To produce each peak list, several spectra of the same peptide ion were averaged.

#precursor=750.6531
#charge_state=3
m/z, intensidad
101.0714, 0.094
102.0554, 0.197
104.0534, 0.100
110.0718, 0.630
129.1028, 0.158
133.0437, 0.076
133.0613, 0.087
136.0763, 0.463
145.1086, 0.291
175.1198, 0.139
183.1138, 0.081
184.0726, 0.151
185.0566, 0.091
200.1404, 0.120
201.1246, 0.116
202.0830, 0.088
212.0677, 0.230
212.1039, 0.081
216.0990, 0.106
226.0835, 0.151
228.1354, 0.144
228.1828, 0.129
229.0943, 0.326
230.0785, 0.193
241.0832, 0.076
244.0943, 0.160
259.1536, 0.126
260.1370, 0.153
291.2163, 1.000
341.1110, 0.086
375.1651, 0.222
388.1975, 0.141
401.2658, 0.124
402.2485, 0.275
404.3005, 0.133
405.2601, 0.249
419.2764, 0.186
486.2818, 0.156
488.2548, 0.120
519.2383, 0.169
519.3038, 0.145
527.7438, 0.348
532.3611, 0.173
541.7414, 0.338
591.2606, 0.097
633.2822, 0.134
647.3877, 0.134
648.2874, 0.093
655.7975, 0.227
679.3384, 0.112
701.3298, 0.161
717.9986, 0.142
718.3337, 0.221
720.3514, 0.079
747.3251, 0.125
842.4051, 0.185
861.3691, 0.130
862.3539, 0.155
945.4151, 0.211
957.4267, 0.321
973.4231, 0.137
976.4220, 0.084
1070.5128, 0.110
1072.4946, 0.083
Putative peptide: (itraq4)-DDIC(cam)LS(ph)DHIDYC(cam)NNK(itraq4)
Reliability: high
Chemical formula: C84[13C]6H141N24[15N]2O35PS2 | Calculated mass: 2248.9374 Da | Backbone bonds with an ion: 11 of 14 | Residues whose order the peaks leave open: L5-H8
Fragment annotation: [(291.2163, "y1"), (110.0718, "Imm-H"), (136.0763, "Imm-Y"), (541.7414, "b8-H3PO4(2+)"), (229.0943, "internal NN"), (957.4267, "y6"), (145.1086, "intact tag"), (405.2601, "y2"), (655.7975, "b10-H3PO4(2+)"), (375.1651, "b2"), (718.3337, "precursor-H3PO4(3+) iso1"), (945.4151, "b7-H3PO4"), (842.4051, "y5"), (260.1370, "b1"), (519.3038, "y3"), (717.9986, "precursor-H3PO4(3+)"), (488.2548, "b3"), (679.3384, "y4"), (1070.5128, "y7"), (648.2874, "b4"), (133.0437, "Imm-C(cam)")]

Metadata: The sample under study is from Plasmodium falciparum. Fragmentation was carried out by HCD.